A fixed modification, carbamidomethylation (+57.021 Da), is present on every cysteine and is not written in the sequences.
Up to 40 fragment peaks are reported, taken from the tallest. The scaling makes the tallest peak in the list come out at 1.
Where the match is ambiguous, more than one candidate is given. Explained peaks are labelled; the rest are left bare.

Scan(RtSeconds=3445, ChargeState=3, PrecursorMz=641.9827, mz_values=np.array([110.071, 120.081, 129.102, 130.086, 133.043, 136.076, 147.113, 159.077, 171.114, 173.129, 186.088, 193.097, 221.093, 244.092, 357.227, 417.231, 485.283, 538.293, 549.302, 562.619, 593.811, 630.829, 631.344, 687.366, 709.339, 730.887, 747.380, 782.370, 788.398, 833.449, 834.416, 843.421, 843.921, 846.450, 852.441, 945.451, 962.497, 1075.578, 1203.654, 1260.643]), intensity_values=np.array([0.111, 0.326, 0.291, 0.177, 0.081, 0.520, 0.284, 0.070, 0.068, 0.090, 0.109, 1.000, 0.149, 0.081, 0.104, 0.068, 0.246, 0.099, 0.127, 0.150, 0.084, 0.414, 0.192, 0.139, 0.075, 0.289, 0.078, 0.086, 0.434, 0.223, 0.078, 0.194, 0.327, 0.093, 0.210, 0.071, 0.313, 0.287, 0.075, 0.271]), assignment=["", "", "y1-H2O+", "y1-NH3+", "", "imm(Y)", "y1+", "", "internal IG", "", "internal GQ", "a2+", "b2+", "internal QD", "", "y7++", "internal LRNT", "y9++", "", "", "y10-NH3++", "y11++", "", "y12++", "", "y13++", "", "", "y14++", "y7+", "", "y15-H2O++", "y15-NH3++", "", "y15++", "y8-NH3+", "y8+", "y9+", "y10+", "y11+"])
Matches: {"GYQDSIGQLESDLRNTK": "99%"}
PTMs: none | Chemical formula: C80H130N24O31 | Intensity explained: 79% | Cleavages seen: 10 of 16 | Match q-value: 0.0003 | Source protein: Alpha-internexin (Ina, P46660) | Location: 353-369 | Organism: Mus musculus | Neutral mass: 1922.926 Da | Termini: one end was not made by the enzyme | Residues the ladder does not order: G1-Y2, S11-T16

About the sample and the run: The study's record names Homo sapiens and Mus musculus. Conditions of this sample: strain: C57BL/6; material: cerebellum; genotype: Sacs knockout; extract: whole tissue lysate (8 M urea); method: Orbitrap Exploris 480. The sample was digested using trypsin. Fragmentation was carried out by HCD.